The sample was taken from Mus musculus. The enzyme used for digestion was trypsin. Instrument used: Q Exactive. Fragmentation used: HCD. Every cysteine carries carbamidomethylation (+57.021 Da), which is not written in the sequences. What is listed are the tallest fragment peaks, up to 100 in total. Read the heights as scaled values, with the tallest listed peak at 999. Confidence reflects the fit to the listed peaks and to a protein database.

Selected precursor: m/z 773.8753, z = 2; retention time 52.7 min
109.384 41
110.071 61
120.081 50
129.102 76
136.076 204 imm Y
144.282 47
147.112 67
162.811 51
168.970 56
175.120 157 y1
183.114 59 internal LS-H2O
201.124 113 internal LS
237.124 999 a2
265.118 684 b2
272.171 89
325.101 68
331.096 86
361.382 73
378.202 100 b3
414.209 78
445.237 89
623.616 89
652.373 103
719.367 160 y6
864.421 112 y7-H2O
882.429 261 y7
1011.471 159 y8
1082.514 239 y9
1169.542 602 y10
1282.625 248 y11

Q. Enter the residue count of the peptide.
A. 13 residues long.

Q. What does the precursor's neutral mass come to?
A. The neutral mass is 1545.736 Da, from (m/z − 1.00728) × 2.

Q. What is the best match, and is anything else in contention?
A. TYLSAEYNLETSR, very strong, 99%